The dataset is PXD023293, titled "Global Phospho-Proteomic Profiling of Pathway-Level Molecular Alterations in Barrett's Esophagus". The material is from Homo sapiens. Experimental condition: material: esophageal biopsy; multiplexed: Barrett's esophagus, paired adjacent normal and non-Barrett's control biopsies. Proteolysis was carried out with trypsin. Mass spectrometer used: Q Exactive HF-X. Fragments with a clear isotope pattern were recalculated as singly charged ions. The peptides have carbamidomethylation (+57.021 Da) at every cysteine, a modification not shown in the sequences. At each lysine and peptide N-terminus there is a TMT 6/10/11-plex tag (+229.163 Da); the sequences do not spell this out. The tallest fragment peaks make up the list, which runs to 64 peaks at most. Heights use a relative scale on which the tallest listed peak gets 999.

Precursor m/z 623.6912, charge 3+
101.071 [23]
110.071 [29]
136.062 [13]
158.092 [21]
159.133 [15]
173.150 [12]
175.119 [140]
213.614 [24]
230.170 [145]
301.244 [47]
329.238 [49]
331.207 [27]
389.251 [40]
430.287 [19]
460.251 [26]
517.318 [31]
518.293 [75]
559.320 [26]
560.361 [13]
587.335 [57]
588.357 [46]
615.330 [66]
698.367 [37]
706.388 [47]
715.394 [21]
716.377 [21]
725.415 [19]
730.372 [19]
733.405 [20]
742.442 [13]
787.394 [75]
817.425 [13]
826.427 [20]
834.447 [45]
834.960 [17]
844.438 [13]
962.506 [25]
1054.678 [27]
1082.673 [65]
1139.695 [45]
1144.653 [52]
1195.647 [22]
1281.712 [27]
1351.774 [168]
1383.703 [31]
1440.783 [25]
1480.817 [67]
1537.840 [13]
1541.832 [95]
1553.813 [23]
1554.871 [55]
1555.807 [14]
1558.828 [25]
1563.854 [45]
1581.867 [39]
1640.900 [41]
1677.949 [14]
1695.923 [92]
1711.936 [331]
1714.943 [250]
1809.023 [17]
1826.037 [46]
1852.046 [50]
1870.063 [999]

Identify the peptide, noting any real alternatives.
{"VTSAHKGPDETLR": "99%"}

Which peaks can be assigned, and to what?
immonium H 110.071 | y1-NH3 158.092 | y1 175.119 | cleaved tag 230.170 | a1 301.244 | b1 329.238 | y3 389.251 | b2 430.287 | b3 517.318 | y4 518.293 | a4 560.361 | b4 588.357 | b5 725.415 | y6 730.372 | y7 787.394 | a6 1054.678 | b6 1082.673 | b7 1139.695 | y8 1144.653 | y9 1281.712 | b9 1351.774 | b10 1480.817 | b11-H2O 1563.854 | b11 1581.867

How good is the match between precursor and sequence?
By calculation the m/z is 623.6913, which means an error of -0.2 ppm.